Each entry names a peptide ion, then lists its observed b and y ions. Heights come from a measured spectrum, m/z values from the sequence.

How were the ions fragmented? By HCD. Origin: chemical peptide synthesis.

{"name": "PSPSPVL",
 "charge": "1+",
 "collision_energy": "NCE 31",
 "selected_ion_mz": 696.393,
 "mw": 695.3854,
 "peaks": {"185.092": [320, "b2"],"282.145": [70, "b3"],"328.223": [1000, "y3"],"369.177": [420, "b4"],"415.255": [140, "y4"],"512.308": [650, "y5"],"565.298": [140, "b6"],"599.340": [150, "y6"]}}

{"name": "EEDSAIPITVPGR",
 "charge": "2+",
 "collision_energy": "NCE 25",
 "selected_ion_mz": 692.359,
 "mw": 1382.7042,
 "peaks": {"259.092": [20, "b2"],"329.193": [120, "y3"],"370.227": [30, "y7++"],"374.119": [20, "b3"],"426.769": [10, "y8++"],"428.262": [20, "y4"],"529.309": [30, "y5"],"532.189": [150, "b5"],"642.393": [10, "y6"],"645.273": [130, "b6"],"739.446": [1000, "y7"],"852.530": [80, "y8"],"923.567": [20, "y9"],"1010.599": [20, "y10"],"1125.626": [30, "y11"]}}

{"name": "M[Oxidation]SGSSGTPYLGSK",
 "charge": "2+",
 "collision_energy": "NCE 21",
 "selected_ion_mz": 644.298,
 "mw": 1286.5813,
 "peaks": {"147.113": [50, "y1"],"234.145": [70, "y2"],"235.075": [810, "b2"],"291.166": [520, "y3"],"292.096": [200, "b3"],"379.128": [430, "b4"],"404.250": [190, "y4"],"466.160": [180, "b5"],"523.182": [70, "b6"],"527.264": [40, "y11++"],"567.314": [20, "y5"],"624.229": [350, "b7"],"664.366": [1000, "y6"],"765.414": [210, "y7"],"822.436": [630, "y8"],"884.345": [40, "b9"],"909.468": [650, "y9"],"996.500": [440, "y10"],"997.430": [230, "b10"],"1053.521": [690, "y11"],"1140.553": [160, "y12"]}}

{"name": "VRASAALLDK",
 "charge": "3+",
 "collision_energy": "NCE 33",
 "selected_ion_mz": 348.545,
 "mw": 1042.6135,
 "peaks": {"147.113": [600, "y1"],"207.627": [20, "b4++"],"244.658": [20, "y4++"],"256.177": [110, "b2"],"262.140": [1000, "y2"],"327.214": [70, "b3"],"375.224": [650, "y3"],"414.246": [410, "b4"],"485.283": [890, "b5"],"488.308": [260, "y4"],"556.320": [680, "b6"],"559.345": [80, "y5"],"630.382": [20, "y6"],"669.404": [50, "b7"]}}

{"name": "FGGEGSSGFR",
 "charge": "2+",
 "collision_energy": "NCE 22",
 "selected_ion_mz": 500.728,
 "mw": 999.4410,
 "peaks": {"175.119": [70, "y1"],"205.097": [810, "b2"],"262.119": [330, "b3"],"322.187": [30, "y2"],"370.172": [10, "y7++"],"379.209": [130, "y3"],"391.161": [550, "b4"],"398.683": [210, "y8++"],"427.194": [130, "y9++"],"448.183": [60, "b5"],"466.241": [260, "y4"],"535.215": [40, "b6"],"553.273": [230, "y5"],"610.294": [1000, "y6"],"622.247": [10, "b7"],"739.337": [140, "y7"],"796.358": [510, "y8"],"853.380": [500, "y9"]}}

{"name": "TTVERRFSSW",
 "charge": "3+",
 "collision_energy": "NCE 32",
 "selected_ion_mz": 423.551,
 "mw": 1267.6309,
 "peaks": {"203.103": [80, "b2"],"205.097": [120, "y1"],"292.129": [60, "y2"],"372.212": [20, "b6++"],"419.720": [160, "y6++"],"484.241": [90, "y7++"],"489.262": [30, "b8++"],"532.778": [60, "b9++"],"533.775": [840, "y8++"],"584.299": [1000, "y9++"],"682.331": [10, "y5"]}}

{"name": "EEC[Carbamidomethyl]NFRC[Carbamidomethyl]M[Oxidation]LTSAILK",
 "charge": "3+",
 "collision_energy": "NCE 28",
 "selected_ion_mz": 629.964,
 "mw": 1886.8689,
 "peaks": {"147.113": [229, "y1"],"259.092": [164, "b2"],"260.197": [246, "y2"],"373.281": [66, "y3"],"419.123": [33, "b3"],"444.318": [66, "y4"],"526.778": [66, "y9++"],"531.350": [262, "y5"],"604.828": [951, "y10++"],"632.398": [623, "y6"],"678.362": [787, "y11++"],"735.384": [853, "y12++"],"745.482": [262, "y7"],"815.399": [1000, "y13++"],"879.920": [82, "y14++"],"892.517": [49, "y8"],"1052.548": [98, "y9"]}}

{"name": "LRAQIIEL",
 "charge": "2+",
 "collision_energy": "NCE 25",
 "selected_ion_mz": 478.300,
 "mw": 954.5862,
 "peaks": {"132.102": [310, "y1"],"261.145": [170, "y2"],"270.192": [10, "b2"],"291.690": [60, "b5++"],"348.232": [130, "b6++"],"374.229": [40, "y3"],"412.753": [120, "b7++"],"469.288": [130, "b4"],"582.372": [650, "b5"],"695.456": [1000, "b6"],"824.499": [740, "b7"]}}

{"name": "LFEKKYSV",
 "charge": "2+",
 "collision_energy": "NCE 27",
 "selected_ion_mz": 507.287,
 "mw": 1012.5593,
 "peaks": {"118.086": [50, "y1"],"205.118": [190, "y2"],"261.160": [430, "b2"],"377.211": [100, "y6++"],"390.202": [70, "b3"],"405.231": [40, "b6++"],"448.747": [170, "b7++"],"450.745": [960, "y7++"],"496.277": [150, "y4"],"518.297": [20, "b4"],"624.372": [300, "y5"],"646.392": [70, "b5"],"753.414": [1000, "y6"],"809.456": [140, "b6"],"896.488": [50, "b7"],"900.483": [290, "y7"]}}

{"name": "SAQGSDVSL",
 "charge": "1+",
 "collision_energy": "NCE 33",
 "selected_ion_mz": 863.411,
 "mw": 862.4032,
 "peaks": {"132.102": [30, "y1"],"159.076": [780, "b2"],"219.134": [480, "y2"],"287.135": [860, "b3"],"318.202": [80, "y3"],"344.156": [780, "b4"],"431.188": [300, "b5"],"546.215": [1000, "b6"],"577.283": [30, "y6"],"645.284": [350, "b7"],"705.341": [120, "y7"],"732.316": [80, "b8"]}}

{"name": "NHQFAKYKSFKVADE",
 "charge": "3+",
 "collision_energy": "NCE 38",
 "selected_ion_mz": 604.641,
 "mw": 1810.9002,
 "peaks": {"148.060": [580, "y1"],"252.109": [1000, "b2"],"263.087": [370, "y2"],"334.124": [60, "y3"],"380.168": [310, "b3"],"433.193": [30, "y4"],"509.267": [30, "b8++"],"527.236": [160, "b4"],"543.777": [20, "y9++"],"552.783": [20, "b9++"],"561.288": [130, "y5"],"598.273": [140, "b5"],"607.824": [20, "y10++"],"626.317": [40, "b10++"],"643.343": [20, "y11++"],"690.365": [20, "b11++"],"708.356": [70, "y6"],"716.877": [20, "y12++"],"726.368": [50, "b6"],"775.417": [20, "b13++"],"780.906": [20, "y13++"],"795.388": [140, "y7"],"889.432": [20, "b7"],"923.483": [100, "y8"],"1086.547": [40, "y9"],"1214.642": [10, "y10"]}}

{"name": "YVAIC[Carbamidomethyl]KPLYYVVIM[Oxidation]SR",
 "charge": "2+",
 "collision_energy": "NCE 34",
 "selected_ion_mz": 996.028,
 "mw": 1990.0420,
 "peaks": {"175.119": [148, "y1"],"263.139": [704, "b2"],"334.176": [1000, "b3"],"409.186": [37, "y3"],"447.260": [130, "b4"],"522.270": [74, "y4"],"607.291": [74, "b5"],"621.339": [74, "y5"],"692.886": [93, "y11++"],"735.397": [111, "b12++"],"865.456": [56, "b14++"],"883.471": [74, "y7"],"1046.534": [130, "y8"],"1108.586": [37, "b9"],"1159.618": [56, "y9"],"1256.671": [944, "y10"],"1384.766": [130, "y11"],"1544.796": [167, "y12"],"1728.918": [37, "y14"]}}

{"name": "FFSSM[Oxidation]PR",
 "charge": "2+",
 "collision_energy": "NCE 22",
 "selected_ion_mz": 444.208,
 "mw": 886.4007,
 "peaks": {"272.172": [40, "y2"],"295.144": [240, "b2"],"370.673": [40, "y6++"],"382.176": [20, "b3"],"419.207": [10, "y3"],"506.239": [80, "y4"],"593.271": [1000, "y5"],"740.340": [180, "y6"]}}

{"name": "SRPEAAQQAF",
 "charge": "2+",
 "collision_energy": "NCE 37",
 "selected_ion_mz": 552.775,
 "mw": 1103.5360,
 "peaks": {"166.086": [760, "y1"],"237.123": [250, "y2"],"244.140": [190, "b2"],"271.140": [110, "b5++"],"306.659": [380, "b6++"],"341.193": [10, "b3"],"365.182": [10, "y3"],"370.688": [250, "b7++"],"434.717": [140, "b8++"],"470.236": [320, "b4"],"541.273": [760, "b5"],"612.310": [1000, "b6"],"740.369": [750, "b7"],"868.427": [280, "b8"],"939.464": [70, "b9"]}}